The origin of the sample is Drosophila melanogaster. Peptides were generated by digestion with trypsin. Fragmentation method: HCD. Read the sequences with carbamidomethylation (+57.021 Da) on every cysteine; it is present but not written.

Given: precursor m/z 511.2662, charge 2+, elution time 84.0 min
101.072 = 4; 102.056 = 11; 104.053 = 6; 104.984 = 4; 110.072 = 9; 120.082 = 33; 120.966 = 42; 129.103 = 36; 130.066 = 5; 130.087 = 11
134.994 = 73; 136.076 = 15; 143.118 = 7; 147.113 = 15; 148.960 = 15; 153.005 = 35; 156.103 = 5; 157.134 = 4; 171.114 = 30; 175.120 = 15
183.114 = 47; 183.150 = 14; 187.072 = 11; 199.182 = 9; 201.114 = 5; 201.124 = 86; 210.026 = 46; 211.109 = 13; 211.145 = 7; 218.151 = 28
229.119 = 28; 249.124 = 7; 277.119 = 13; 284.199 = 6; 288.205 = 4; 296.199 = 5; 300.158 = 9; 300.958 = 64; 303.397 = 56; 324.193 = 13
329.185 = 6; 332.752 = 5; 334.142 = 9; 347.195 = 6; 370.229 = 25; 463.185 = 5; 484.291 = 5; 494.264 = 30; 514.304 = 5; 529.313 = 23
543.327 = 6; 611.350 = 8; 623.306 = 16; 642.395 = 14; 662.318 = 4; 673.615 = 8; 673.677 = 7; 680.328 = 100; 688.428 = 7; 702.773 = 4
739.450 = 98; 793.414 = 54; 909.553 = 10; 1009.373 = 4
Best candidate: EVLGEFEAK, 99%
Calculated mass: 1020.5128 Da
Precursor mass error: +5.0 ppm
Intensity explained: 39%
Backbone bonds with an ion: 7 of 8
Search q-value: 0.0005
Observed mass: 1020.518 Da
Order taken from the database: E1-V2
Ion assignments:
y6	680.328
a2	201.124
y7	793.414
y1-H2O	129.103
F immonium	120.082
y4	494.264
b2	229.119
y2	218.151
y5	623.306
y1	147.113
b3-H2O	324.193
b2-H2O	211.109
y1-NH3	130.087
a1	102.056
int LGE	300.158
int GEF	334.142
y3-H2O	329.185
y3	347.195
int GEFE	463.185
y6-H2O	662.318